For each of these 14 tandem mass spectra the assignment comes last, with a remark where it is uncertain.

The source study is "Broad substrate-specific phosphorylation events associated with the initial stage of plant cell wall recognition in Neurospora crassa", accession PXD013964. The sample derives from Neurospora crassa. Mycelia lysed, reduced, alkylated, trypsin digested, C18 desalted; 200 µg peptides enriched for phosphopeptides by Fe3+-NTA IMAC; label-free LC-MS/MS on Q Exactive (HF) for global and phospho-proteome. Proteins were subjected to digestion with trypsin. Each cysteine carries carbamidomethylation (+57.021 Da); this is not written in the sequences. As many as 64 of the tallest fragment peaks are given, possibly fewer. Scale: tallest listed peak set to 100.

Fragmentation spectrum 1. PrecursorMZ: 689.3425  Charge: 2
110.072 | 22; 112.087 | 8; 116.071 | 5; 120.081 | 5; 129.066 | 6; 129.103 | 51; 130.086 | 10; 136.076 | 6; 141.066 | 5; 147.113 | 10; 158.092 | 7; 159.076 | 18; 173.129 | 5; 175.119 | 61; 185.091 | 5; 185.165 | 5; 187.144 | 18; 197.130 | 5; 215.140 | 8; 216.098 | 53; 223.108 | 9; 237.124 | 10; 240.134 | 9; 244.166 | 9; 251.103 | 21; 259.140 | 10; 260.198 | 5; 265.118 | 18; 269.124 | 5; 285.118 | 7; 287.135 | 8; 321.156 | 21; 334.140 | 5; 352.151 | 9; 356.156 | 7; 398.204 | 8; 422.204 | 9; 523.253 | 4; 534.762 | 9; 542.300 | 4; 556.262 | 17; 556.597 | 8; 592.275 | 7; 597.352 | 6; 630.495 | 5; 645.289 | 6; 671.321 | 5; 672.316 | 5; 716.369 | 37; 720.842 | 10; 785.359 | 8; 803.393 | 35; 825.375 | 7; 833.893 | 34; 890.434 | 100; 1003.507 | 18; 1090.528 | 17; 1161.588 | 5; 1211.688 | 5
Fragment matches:
mz,ion
112.09,immonium R-17
129.07,internal GA
141.07,b2-18
158.09,y1-17
159.08,b2
175.12,y1
185.09,internal SP
216.10,b3
259.14,y2-17
269.12,b4-18
287.14,b4
356.16,b5-18
716.37,y7
803.39,y8
890.43,y9
1003.51,y10
1161.59,y12
First choice: TGGASISSPTQGGTR picked at isotope +1
Certainty: 0.99

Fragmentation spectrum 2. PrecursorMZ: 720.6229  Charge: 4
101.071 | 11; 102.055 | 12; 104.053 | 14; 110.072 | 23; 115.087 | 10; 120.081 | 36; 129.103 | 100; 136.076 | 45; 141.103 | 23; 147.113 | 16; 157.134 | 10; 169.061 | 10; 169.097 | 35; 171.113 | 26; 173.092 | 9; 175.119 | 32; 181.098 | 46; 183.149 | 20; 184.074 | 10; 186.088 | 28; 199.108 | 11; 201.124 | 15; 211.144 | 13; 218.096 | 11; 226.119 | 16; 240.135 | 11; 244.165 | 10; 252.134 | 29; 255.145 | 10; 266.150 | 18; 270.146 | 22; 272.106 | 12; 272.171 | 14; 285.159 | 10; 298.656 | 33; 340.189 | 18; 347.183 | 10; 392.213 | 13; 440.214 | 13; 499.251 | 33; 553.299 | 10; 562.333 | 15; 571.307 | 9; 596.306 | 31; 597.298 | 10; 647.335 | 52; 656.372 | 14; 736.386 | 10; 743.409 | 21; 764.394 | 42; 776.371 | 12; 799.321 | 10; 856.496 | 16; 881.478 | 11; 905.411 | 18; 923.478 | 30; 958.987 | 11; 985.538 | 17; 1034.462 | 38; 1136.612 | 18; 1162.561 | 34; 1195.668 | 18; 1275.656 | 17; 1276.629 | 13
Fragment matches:
mz,ion
102.06,immonium E
104.05,immonium M
120.08,immonium F
175.12,y1
240.14,internal APA
252.13,internal APT-18
255.15,y2-17
266.15,internal PAP
270.15,internal APT
272.17,y2
298.66,b6(2+)
347.18,b7(2+)
499.25,b5
571.31,internal PATSTL
596.31,b6
647.34,y5
736.39,y12-18(2+)
764.39,b8
776.37,y6
905.41,y7
923.48,y16(2+)
958.99,y17(2+)
1034.46,y8
1162.56,y9
1275.66,y10
First choice: SDKPAPPAPTAPATSTLLKEEEPMFPR picked at isotope +1
Certainty: 0.99

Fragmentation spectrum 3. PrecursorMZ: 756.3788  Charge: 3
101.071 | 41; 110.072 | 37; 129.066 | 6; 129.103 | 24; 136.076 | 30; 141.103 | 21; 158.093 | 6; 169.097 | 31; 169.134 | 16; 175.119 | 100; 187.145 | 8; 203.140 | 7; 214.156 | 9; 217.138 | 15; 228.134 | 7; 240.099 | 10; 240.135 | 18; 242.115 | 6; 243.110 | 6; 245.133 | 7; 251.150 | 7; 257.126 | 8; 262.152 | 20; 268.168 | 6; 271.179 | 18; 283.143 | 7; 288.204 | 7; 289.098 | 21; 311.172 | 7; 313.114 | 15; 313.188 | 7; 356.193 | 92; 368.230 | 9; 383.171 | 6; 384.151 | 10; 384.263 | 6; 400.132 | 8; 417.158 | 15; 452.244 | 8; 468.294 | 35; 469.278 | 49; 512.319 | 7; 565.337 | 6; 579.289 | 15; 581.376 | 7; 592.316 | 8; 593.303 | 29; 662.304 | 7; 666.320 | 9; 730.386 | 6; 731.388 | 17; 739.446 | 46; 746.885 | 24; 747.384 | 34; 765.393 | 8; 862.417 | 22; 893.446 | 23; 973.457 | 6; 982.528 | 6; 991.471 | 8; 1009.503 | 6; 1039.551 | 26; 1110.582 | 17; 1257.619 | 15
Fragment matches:
mz,ion
101.07,a1
129.10,y1-18
243.11,b2
592.32,b6-18
593.30,b6-17
662.30,y5
747.38,b8-17
862.42,y7
973.46,y8-17
1009.50,b11
1257.62,y11
First choice: QNKPAAPGSSAPAVQTVEQEEK picked at isotope +1
Certainty: 0.40
Alternatives: QNKPAAPGSSAPAVQ[Deamidated]TVEQEEK, probability 0.20
A deamidated peptide is hard to tell from a heavier isotope of the unmodified one.

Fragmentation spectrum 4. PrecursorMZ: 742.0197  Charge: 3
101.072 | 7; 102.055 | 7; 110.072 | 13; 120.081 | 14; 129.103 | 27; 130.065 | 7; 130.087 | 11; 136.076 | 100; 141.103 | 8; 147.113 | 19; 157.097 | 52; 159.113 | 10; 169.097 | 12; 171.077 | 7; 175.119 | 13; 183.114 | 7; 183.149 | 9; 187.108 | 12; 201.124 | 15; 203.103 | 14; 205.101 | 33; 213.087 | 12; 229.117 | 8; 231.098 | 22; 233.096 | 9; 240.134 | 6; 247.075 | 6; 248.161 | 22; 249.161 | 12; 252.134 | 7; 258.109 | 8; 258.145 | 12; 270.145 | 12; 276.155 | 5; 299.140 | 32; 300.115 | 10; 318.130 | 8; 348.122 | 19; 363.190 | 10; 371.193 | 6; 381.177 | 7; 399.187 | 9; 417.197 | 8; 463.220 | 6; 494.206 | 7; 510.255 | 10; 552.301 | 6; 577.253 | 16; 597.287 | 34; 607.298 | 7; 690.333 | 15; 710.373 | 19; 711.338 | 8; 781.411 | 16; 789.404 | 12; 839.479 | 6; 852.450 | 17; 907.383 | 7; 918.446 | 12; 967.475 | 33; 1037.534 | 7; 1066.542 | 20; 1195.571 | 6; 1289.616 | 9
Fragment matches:
mz,ion
102.06,immonium E
110.07,immonium H
129.10,y1-18
130.09,y1-17
136.08,immonium Y
147.11,y1
205.10,a2
233.10,b2
258.15,y2-18
276.16,y2
348.12,b3
552.30,y4
First choice: TMDIYPRPSHADWTYLEK picked at isotope +1
Certainty: 0.80

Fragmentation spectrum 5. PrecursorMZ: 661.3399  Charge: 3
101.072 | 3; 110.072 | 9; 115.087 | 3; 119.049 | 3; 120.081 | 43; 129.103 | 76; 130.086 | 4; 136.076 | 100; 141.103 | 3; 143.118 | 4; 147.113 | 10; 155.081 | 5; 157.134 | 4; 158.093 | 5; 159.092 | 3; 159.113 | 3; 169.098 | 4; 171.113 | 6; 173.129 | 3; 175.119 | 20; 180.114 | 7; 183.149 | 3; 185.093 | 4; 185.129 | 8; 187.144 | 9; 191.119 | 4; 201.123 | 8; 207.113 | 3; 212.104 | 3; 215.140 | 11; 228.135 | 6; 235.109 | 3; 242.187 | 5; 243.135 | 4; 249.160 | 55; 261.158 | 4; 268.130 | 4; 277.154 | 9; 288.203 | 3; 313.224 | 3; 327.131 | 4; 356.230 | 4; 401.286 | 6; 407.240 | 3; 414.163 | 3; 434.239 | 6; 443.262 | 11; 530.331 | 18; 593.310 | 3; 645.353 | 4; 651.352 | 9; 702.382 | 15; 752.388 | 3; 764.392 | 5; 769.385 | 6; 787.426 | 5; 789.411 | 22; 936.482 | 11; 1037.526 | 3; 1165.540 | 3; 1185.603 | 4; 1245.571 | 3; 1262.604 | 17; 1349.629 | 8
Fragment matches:
mz,ion
120.08,immonium F
136.08,immonium Y
143.12,internal LG-28
158.09,y1-17
171.11,internal LG
175.12,y1
185.09,internal SP
207.11,internal FS-28
212.10,internal PN
215.14,internal EL-28
228.14,internal LGG
235.11,internal FS
242.19,internal LK
243.14,internal EL
249.16,a2
277.15,b2
288.20,y2
327.13,internal PND
356.23,internal GGLK
401.29,y3
414.16,internal SPND
530.33,y4
645.35,y5
702.38,y6
789.41,y7
936.48,y8
1165.54,y10
1245.57,y11-17
1262.60,y11
1349.63,y12
First choice: YLGGLKSPNDFSGDELLR picked at isotope +1
Certainty: 0.99

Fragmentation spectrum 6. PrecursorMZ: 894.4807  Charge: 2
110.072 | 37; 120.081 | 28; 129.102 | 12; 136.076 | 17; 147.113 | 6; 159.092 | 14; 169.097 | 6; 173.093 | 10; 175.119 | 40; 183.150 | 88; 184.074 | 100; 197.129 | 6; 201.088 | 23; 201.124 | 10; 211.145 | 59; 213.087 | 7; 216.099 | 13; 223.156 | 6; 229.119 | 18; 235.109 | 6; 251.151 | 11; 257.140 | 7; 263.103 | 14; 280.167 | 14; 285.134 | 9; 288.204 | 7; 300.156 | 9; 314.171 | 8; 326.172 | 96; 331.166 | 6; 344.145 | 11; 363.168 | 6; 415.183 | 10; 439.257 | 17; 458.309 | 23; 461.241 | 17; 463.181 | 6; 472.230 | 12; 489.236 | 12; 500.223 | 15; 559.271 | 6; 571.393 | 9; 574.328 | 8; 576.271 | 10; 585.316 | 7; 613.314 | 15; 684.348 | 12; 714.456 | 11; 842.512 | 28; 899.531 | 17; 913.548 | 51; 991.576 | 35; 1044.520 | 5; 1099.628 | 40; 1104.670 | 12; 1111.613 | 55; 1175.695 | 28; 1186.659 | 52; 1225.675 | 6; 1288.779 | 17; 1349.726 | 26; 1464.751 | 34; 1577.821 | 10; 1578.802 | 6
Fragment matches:
mz,ion
136.08,immonium Y
159.09,immonium W
175.12,y1
183.15,a2
201.12,internal ID-28
211.15,b2
229.12,internal ID
288.20,y2
314.17,internal E[Methyl]LG
326.17,internal PID
439.26,b4
458.31,y4
489.24,internal PIDY
571.39,y5
576.27,internal PIDYS
585.32,y10-17(2+)
714.46,y6
842.51,y7
913.55,y8
1099.63,y9
1186.66,y10
1349.73,y11
1464.75,y12
1577.82,y13
First choice: IPIDYSWAQE[Methyl]LGLIR
Certainty: 0.90

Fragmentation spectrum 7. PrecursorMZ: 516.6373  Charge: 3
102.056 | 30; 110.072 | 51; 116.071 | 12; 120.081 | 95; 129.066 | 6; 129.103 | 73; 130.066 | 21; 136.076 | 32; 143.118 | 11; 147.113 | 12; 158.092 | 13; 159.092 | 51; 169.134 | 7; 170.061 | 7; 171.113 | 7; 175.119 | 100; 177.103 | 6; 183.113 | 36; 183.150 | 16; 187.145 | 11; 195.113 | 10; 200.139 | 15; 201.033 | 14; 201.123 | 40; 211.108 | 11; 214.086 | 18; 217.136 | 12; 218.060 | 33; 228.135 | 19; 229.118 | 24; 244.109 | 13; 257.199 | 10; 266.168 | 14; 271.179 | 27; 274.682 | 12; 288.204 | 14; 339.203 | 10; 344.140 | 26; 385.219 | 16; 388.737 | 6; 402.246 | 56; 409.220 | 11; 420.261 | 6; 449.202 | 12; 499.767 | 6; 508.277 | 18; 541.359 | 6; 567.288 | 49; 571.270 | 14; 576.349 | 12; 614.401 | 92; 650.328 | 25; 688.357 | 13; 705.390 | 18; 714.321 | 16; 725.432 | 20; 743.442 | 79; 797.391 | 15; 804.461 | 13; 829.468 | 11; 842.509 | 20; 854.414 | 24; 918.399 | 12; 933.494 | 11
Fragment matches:
mz,ion
102.06,immonium E
129.10,b2(2+)
136.08,immonium Y
158.09,y1-17
175.12,y1
200.14,internal LN-28
201.12,internal VE-28
211.11,internal VE-18
228.14,internal LN
229.12,internal VE
257.20,b2
271.18,y2-17
288.20,y2
385.22,y3-17
402.25,y3
420.26,b3
449.20,internal YGVE
508.28,b9-17(2+)
576.35,b5
614.40,y5
688.36,b6-17
705.39,b6
725.43,y6-18
743.44,y6
804.46,b7
842.51,y7
933.49,b8
First choice: KKYGVEVEVLNLR picked at isotope +1
Certainty: 0.99

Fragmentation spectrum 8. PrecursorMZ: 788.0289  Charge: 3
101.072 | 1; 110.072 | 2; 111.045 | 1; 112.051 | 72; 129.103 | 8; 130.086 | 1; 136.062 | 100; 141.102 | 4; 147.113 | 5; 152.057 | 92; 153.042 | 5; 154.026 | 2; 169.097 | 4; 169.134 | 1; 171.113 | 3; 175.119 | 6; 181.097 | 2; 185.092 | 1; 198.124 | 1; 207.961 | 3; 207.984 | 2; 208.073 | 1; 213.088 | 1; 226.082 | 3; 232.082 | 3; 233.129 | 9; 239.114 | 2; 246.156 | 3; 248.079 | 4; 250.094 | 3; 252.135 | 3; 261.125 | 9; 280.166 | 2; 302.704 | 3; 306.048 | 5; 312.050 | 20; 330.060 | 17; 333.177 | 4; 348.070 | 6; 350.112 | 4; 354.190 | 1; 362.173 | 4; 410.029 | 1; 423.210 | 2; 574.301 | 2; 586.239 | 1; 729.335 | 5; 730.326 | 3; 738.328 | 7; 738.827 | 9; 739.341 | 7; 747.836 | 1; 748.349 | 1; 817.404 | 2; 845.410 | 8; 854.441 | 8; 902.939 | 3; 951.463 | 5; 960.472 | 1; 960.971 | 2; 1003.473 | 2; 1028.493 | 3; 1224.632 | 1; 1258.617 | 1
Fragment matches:
mz,ion
101.07,immonium Q
110.07,immonium H
175.12,y1
233.13,a2
261.13,b2
362.17,b3
423.21,y8(2+)
574.30,y5
748.35,y7
845.41,y8
902.94,y18-98(2+)
951.46,y19-98(2+)
1003.47,y10
1258.62,y13
First choice: PYTPPSHRS[Phospho]PASSAPSSPSQSR picked at isotope +1
Certainty: 0.55
Alternatives: PYTPPS[Phospho]HRSPASSAPSSPSQSR picked at isotope +1, probability 0.10; PYTPPSHRSPAS[Phospho]SAPSSPSQSR picked at isotope +1, probability 0.10; PYTPPSHRSPASS[Phospho]APSSPSQSR picked at isotope +1, probability 0.05
These differ only in where the modification sits.

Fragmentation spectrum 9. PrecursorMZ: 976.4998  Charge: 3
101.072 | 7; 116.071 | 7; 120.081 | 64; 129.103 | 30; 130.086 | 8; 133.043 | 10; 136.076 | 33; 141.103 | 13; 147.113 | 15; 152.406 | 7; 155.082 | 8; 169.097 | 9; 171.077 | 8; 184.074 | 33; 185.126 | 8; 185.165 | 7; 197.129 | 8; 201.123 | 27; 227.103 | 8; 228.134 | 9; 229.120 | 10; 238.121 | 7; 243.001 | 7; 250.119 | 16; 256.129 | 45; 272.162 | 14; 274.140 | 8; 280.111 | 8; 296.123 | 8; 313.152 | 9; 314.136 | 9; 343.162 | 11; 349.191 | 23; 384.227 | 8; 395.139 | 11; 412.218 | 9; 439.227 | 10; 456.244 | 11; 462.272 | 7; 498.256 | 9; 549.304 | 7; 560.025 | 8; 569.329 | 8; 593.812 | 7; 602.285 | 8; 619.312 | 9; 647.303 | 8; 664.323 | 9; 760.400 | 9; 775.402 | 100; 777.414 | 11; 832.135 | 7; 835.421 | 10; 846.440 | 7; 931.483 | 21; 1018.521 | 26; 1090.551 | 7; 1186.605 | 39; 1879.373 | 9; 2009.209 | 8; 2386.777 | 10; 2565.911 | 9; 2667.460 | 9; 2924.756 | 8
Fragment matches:
mz,ion
120.08,immonium F
129.10,y1-18
130.09,y1-17
133.04,immonium C(cam)
136.08,immonium Y
141.10,internal PA-28
147.11,y1
169.10,internal PA
197.13,internal VP
201.12,internal SI
227.10,internal PE
228.13,internal LN
229.12,internal DL
256.13,b3-18
272.16,internal SIA
274.14,b3
296.12,internal PES-18
313.15,internal PASG
314.14,internal PES
343.16,internal LND
349.19,y3
395.14,internal CFS
412.22,internal PASGV
456.24,internal ILND
462.27,y4
498.26,internal PESIA
549.30,y5
593.81,y12(2+)
647.30,b6-17
664.32,b6
760.40,b7-17
775.40,y7
777.41,b7
931.48,y9
1018.52,y10
1186.61,y12
First choice: SSVLNYILNDLLCFSPASGVPESIAMK picked at isotope +2
Certainty: 0.85
Alternatives: SSVLNYILN[Deamidated]DLLCFSPASGVPESIAMK picked at isotope +1, probability 0.05
A deamidated peptide is hard to tell from a heavier isotope of the unmodified one.

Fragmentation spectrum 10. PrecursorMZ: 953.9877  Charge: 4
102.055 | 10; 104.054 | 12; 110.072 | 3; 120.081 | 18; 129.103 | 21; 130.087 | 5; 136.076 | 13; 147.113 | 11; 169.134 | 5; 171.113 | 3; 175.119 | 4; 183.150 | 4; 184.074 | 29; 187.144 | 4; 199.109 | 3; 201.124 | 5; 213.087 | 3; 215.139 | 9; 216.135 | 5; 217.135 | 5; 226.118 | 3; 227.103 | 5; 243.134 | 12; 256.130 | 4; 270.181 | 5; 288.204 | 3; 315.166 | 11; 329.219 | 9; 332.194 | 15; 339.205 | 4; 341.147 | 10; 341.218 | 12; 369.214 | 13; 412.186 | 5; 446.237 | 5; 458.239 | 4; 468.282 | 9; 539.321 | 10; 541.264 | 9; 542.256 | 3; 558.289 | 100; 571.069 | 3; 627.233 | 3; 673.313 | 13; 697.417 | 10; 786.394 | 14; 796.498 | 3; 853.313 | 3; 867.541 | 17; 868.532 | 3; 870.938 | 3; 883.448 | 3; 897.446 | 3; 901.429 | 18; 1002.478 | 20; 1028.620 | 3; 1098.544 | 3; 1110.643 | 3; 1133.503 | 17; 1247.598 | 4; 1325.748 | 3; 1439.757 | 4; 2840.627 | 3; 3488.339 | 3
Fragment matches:
mz,ion
102.06,immonium E
104.05,immonium M
120.08,immonium F
129.10,y1-18
130.09,y1-17
147.11,y1
171.11,internal GI
187.14,internal TL-28
199.11,b2-17
201.12,y2-17
213.09,internal DP
215.14,internal TL
216.14,b2
227.10,internal PE
243.13,internal IE
256.13,internal PTG
270.18,internal GIV
315.17,y3-17
329.22,b3
332.19,y3
341.15,internal PEN
341.22,internal GIVA
369.21,internal IPTG
412.19,internal PENA
458.24,internal PFGGV
468.28,internal PTGIV
539.32,internal PTGIVA
541.26,y5-17
558.29,y5
673.31,y6
697.42,b7
786.39,y7
796.50,b8
867.54,b9
901.43,y8
1002.48,y9
1133.50,y10
First choice: SKIPTGIVAPFGGVIENNADETLEILMTDLDPENAK picked at isotope +1
Certainty: 0.65
Alternatives: SKIPTGIVAPFGGVIEN[Deamidated]NADETLEILMTDLDPENAK, probability 0.15; SKIPTGIVAPFGGVIENN[Deamidated]ADETLEILMTDLDPENAK, probability 0.10
A deamidated peptide is hard to tell from a heavier isotope of the unmodified one.

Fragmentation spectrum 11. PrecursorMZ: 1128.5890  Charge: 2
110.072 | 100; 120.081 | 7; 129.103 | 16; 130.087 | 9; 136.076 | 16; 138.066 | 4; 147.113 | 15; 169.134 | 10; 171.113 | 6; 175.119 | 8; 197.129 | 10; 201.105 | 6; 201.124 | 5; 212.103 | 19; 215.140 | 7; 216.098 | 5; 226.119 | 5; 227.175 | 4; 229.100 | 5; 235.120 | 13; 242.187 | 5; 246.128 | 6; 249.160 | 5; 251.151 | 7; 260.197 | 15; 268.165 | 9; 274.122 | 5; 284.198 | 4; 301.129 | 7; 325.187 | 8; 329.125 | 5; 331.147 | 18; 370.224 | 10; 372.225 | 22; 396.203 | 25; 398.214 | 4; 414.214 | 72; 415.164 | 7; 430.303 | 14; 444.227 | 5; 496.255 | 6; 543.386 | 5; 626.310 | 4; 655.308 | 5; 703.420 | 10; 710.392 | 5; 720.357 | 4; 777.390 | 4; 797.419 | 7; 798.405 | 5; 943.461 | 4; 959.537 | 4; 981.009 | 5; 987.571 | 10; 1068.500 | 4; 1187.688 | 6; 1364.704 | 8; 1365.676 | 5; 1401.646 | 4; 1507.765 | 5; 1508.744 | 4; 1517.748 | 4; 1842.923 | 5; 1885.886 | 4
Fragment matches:
mz,ion
110.07,immonium H
129.10,y1-18
130.09,y1-17
136.08,immonium Y
147.11,y1
171.11,internal LG
197.13,internal IT-18
201.12,internal SL
212.10,internal PN
215.14,internal IT
216.10,internal TN
227.18,internal LL
235.12,internal HP
242.19,y2-18
246.13,internal IC-28
249.16,a2
260.20,y2
274.12,internal IC
284.20,internal LGL
301.13,internal YH
325.19,internal PNI
396.20,b3-18
414.21,b3
430.30,y4
444.23,internal ICLG
543.39,y5
626.31,b11-17(2+)
655.31,internal PNITND
703.42,y6
720.36,b13(2+)
981.01,y18-18(2+)
987.57,y9
1068.50,b9
1187.69,y11
First choice: IYHPNITNDSLGNICLGLLK picked at isotope +1
Certainty: 0.40
Alternatives: IYHPN[Deamidated]ITNDSLGNICLGLLK, probability 0.30; IYHPNITN[Deamidated]DSLGNICLGLLK, probability 0.15

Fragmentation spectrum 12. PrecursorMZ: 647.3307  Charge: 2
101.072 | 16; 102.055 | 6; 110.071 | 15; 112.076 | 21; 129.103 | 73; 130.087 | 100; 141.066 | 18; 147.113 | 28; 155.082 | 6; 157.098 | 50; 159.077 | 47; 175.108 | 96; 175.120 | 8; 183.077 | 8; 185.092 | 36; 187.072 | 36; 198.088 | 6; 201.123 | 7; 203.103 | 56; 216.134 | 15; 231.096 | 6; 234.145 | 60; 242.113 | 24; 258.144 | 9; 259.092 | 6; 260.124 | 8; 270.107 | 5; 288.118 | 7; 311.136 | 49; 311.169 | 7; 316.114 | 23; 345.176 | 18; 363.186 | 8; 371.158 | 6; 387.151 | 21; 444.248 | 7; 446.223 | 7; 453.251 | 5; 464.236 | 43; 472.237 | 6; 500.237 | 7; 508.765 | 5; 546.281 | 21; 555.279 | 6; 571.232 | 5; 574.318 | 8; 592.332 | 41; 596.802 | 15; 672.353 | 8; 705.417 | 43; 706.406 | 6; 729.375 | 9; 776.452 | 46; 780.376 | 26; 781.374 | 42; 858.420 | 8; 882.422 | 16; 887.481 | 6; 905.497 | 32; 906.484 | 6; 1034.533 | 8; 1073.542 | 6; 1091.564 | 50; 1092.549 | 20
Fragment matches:
mz,ion
102.06,immonium E
129.10,y1-18
130.09,y1-17
141.07,internal TG-18
147.11,y1
159.08,internal TG
175.11,a2
185.09,b2-18
187.07,internal GE
203.10,b2
216.13,y2-18
231.10,internal TE
234.15,y2
242.11,b3-18
259.09,internal EE
260.12,b3
270.11,internal TGE-18
288.12,internal TGE
316.11,internal GEE
345.18,y3-18
363.19,y3
371.16,b4-18
387.15,internal GEEA
444.25,y8-18(2+)
446.22,y4-18
453.25,y8(2+)
464.24,y4
508.77,y9-18(2+)
546.28,y10(2+)
571.23,b6-18
574.32,y5-18
592.33,y5
596.80,y11(2+)
705.42,y6
776.45,y7
887.48,y8-18
905.50,y8
1034.53,y9
1073.54,y10-18
1091.56,y10
First choice: TTGEEALKTESK
Certainty: 0.99

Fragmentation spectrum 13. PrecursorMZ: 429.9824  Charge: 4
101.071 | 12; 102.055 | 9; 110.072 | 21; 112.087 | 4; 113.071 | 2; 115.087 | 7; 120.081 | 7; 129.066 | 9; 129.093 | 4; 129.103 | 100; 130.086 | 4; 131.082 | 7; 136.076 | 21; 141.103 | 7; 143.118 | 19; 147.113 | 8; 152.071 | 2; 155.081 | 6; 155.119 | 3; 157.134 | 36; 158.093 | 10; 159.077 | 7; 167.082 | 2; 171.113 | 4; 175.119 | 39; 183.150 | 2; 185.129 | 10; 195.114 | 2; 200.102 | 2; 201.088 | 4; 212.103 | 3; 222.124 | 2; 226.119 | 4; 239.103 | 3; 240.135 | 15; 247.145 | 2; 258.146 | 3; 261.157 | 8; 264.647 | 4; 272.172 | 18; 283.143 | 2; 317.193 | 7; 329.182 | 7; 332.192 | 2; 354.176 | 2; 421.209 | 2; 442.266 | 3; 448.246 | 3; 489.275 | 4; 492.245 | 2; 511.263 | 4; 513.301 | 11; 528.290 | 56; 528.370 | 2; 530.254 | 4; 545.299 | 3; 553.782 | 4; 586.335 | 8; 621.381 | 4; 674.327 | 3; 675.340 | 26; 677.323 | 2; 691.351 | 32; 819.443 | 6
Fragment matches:
mz,ion
102.06,immonium E
112.09,immonium R-17
136.08,immonium Y
157.13,a2
158.09,y1-17
175.12,y1
185.13,b2
264.65,y5(2+)
317.19,y3
329.18,internal KEA
354.18,internal PNAA
421.21,internal EKY
442.27,b4
492.25,internal AEKY
511.26,y14(3+)
513.30,b5
528.29,y5
553.78,y10(2+)
674.33,y6-17
691.35,y6
819.44,y7
First choice: ALKEAPSAEKYPNAAR picked at isotope +1
Certainty: 0.99

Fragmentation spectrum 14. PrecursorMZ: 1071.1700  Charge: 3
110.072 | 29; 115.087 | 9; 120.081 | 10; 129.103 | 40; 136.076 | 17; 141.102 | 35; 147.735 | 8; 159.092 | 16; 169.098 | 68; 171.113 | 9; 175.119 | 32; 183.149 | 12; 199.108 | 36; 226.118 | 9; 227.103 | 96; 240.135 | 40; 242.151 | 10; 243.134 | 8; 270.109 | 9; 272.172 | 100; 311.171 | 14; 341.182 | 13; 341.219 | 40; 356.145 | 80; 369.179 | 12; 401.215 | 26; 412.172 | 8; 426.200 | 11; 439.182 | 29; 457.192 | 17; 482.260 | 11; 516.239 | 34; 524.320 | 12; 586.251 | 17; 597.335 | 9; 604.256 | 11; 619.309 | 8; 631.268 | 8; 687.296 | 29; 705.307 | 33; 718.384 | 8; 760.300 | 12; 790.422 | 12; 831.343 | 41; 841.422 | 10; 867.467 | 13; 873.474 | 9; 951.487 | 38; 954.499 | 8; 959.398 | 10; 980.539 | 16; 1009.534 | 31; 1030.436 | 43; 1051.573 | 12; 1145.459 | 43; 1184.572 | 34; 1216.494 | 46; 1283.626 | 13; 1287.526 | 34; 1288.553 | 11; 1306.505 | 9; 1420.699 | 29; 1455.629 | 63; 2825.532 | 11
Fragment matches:
mz,ion
120.08,immonium F
141.10,internal AP-28
169.10,internal AP
171.11,internal IG
175.12,y1
199.11,a2
227.10,b2
240.14,internal APA
272.17,y2
311.17,internal APAA
356.15,b3
401.22,y3
426.20,internal PAAAD
439.18,b4-18
457.19,b4
516.24,y4
524.32,internal PIGQK
586.25,b5-18
604.26,b5
631.27,y5
687.30,b6-18
705.31,b6
760.30,y6
831.34,y7
959.40,y8
1030.44,y9
1145.46,y10
1216.49,y11
1287.53,y12
1455.63,y14
First choice: PEETFTPIGQKVEDIAPAAADAQAEDDEPR picked at isotope +1
Certainty: 0.80
Alternatives: PEETFTPIGQ[Deamidated]KVEDIAPAAADAQAEDDEPR, probability 0.15
A deamidated peptide is hard to tell from a heavier isotope of the unmodified one.